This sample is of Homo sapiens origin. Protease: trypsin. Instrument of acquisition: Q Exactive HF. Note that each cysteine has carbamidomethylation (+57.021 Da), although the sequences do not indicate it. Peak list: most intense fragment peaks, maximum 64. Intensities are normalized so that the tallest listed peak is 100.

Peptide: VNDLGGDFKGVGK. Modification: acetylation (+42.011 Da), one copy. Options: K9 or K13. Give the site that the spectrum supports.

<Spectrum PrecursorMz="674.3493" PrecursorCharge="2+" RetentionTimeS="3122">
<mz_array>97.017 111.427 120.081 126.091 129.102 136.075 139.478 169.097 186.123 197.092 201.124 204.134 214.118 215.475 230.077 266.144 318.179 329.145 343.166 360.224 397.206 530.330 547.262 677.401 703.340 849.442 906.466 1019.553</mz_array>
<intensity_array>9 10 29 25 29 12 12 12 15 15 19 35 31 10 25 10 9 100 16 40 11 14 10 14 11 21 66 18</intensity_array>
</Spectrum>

The site that agrees with y2 at 204.134 and y4 at 360.224 is K9 and not K13. Answer: K9 (VNDLGGDFK(+42.01)GVGK).

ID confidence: very strong
Fragment assignments:
329.145 → b3
906.466 → y9
360.224 → y4
204.134 → y2
214.118 → b2
129.102 → y1-H2O
120.081 → imm F
230.077 → int ND
126.091 → imm K(ac)-NH3
849.442 → y8
1019.553 → y10
197.092 → b2-NH3
186.123 → a2
677.401 → y6
530.330 → y5
318.179 → int FK(+42.01)